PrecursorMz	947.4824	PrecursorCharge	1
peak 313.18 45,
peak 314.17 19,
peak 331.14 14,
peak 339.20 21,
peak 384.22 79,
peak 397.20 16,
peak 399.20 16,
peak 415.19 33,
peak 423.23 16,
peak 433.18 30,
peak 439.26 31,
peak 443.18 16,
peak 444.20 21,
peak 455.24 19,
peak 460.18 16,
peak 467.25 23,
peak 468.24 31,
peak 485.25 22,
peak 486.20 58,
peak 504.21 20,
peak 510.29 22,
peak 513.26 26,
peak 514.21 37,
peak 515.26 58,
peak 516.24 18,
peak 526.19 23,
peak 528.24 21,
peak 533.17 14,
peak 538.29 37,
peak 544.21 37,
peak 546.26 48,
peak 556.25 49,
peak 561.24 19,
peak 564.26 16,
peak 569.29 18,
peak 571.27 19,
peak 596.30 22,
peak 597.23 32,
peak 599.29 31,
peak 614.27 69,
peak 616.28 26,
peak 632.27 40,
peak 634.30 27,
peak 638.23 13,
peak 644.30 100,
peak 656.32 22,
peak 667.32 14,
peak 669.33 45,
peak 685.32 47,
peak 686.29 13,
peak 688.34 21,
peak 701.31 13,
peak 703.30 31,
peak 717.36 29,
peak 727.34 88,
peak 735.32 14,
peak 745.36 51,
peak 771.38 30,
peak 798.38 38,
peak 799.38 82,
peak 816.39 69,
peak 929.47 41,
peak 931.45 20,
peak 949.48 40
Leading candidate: LAQAMETAL
Match confidence: very high, 99%
Alternatives: nothing close
Formula: C40H70N10O14S | Theoretical neutral mass: 946.4794 Da | Mass error: -4.5 ppm | Intensity explained: 33% | Bonds covered: 6 of 8 | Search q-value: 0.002 | Neutral mass: 946.475 Da | Stretches of unproven order: L1-Q3
Assignments: [(644.30, "b_6"), (727.34, "b_7-H2O"), (384.22, "b_4"), (816.39, "b_8"), (515.26, "b_5"), (745.36, "b_7"), (546.26, "y_5-H2O"), (313.18, "b_3"), (929.47, "p-H2O"), (798.38, "b_8-H2O"), (717.36, "a_7"), (460.18, "int(QAME)"), (564.26, "y_5"), (331.14, "int(QAM)")]

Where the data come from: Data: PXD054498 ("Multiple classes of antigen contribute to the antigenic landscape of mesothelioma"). Sample source (organism): Homo sapiens. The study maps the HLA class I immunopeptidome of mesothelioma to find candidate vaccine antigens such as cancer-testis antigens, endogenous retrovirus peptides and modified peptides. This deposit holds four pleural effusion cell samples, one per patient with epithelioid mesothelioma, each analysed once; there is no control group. Sample details: material: pleural effusion cells; clinical group: epithelioid malignant pleural mesothelioma; extract: HLA class I peptides (W6/32 immunoprecipitation). Note that the peptides were measured with no protease digestion. Acquisition was done on Bruker Daltonics timsTOF series.